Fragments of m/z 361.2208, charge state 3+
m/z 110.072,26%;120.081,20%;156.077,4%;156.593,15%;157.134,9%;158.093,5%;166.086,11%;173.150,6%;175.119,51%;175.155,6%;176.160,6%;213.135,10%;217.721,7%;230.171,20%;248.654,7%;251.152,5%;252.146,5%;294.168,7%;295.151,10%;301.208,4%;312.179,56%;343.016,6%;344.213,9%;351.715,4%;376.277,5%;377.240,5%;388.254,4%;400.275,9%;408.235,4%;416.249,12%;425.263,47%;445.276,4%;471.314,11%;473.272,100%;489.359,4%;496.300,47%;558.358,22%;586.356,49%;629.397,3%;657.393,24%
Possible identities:
#1 [TMT6plex]-WGLALHR: 99%
Mods: a TMT 6/10/11-plex tag on the N-terminus
Elemental formula: C48[13C]4H81N14[15N]O10
Calculated mass: 1080.6395 Da
Precursor mass error: +1.0 ppm
Bonds covered: 6 of 6
Source protein: Transforming growth factor beta receptor 3 like (Tgfbr3l, A0ABK0M4B4)
Taxon: Rattus norvegicus
Matched peaks: 110.072 -> imm. H, 156.593 -> y2²⁺, 158.093 -> y1-NH3, 175.119 -> y1, 213.135 -> y3²⁺, 230.171 -> tag ion, 248.654 -> y4²⁺, 251.152 -> LH internal, 294.168 -> y2-H2O, 295.151 -> y2-NH3, 312.179 -> y2, 388.254 -> a1, 408.235 -> y3-NH3, 416.249 -> b1, 425.263 -> y3, 445.276 -> a2, 473.272 -> b2, 496.300 -> y4, 558.358 -> a3, 586.356 -> b3, 629.397 -> a4, 657.393 -> b4

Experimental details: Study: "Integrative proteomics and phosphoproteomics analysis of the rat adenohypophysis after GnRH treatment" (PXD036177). Taxon: Rattus norvegicus. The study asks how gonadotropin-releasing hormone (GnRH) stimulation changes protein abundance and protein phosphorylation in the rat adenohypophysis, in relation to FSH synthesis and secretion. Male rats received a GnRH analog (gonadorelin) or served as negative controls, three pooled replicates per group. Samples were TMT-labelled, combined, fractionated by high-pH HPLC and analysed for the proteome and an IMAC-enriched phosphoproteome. Experimental condition: material: adenohypophysis; multiplexed conditions: negative control and GnRH (gonadorelin) treated. Digestion protease: trypsin. Spectra were acquired by HCD fragmentation; the instrument was Q Exactive HF.